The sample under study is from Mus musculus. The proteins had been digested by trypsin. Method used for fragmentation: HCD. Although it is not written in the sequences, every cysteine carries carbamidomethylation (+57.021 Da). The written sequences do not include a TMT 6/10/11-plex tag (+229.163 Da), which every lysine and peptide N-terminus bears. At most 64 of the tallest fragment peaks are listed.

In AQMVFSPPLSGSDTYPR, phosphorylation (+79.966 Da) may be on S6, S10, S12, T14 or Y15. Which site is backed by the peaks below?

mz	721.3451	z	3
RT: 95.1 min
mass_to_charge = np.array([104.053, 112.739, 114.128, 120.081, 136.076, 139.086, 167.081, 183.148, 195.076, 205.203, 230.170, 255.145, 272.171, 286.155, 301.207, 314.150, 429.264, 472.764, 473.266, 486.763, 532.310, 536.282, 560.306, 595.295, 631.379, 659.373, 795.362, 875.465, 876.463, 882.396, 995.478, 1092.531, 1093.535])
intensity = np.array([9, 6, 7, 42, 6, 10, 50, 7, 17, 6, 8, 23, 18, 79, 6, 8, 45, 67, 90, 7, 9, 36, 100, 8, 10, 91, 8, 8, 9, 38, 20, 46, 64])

Evidence: y8 at 882.396, y9 at 995.478 and y10 at 1092.531. Fits S6. Does not fit S10. Fits S6, not S12: y8 at 882.396, y9 at 995.478 and y10 at 1092.531. y4 at 536.282, y8 at 882.396 and y10 at 1092.531: consistent with S6, not with T14. Localized to S6: AQMVFS(+79.97)PPLSGSDTYPR.

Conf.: very high, 99%
Peak labels:
272.17,y2
536.28,y4
795.36,y7
882.40,y8
995.48,y9
1092.53,y10
595.30,y11^2
301.21,b1
429.26,b2
560.31,b3
659.37,b4
255.15,y2-17
875.47,b6-98
532.31,a3
631.38,a4
104.05,Imm-M
120.08,Imm-F
136.08,Imm-Y
230.17,intact tag